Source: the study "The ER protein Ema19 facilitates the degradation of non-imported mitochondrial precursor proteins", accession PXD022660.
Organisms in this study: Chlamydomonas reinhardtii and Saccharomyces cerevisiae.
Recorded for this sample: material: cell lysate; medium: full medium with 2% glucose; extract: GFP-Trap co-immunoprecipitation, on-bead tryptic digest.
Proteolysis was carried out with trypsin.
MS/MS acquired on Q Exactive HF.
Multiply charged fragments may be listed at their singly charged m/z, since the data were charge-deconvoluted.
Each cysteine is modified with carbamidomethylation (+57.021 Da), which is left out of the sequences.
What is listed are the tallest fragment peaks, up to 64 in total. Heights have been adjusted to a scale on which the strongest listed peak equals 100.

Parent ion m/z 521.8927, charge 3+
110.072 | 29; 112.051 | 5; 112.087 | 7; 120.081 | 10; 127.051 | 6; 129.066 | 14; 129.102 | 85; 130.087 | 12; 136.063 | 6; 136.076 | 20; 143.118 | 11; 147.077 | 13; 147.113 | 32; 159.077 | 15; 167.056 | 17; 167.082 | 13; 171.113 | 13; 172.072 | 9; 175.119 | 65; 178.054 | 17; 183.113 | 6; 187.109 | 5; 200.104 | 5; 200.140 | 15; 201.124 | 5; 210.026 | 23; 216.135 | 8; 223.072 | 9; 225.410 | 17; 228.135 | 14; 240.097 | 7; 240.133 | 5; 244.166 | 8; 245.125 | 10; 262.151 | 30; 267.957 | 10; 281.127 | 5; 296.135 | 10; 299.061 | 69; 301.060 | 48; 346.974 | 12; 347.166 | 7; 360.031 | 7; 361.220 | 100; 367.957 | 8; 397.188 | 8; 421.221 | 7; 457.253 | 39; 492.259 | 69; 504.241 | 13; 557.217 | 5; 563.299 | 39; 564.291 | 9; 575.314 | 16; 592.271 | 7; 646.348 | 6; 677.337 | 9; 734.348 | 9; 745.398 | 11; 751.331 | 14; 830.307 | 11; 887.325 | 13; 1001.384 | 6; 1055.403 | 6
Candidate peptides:
1. SAHTCTGDGNAMVSR [99%]
Theoretical neutral mass: 1562.6566 Da
Precursor error: -0.2 ppm
Bonds covered: 11 of 14
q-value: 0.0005
Precursor neutral mass: 1562.656 Da
Peptide ends: one end was not made by the enzyme
Stretches of unproven order: S1-A2, T6-D8
Ions assigned:
* 110.072 = immonium H
* 112.087 = immonium R-NH3
* 159.077 = b(2)
* 175.119 = y(1)
* 245.125 = y(2)-NH3
* 262.151 = y(2)
* 296.135 = b(3)
* 361.220 = y(3)
* 397.188 = b(4)
* 492.259 = y(4)
* 504.241 = y(10) 2+
* 557.217 = b(5)
* 563.299 = y(5)
* 677.337 = y(6)
* 734.348 = y(7)
* 830.307 = b(8)
* 887.325 = b(9)
* 1001.384 = b(10)
* 1055.403 = b(11)-NH3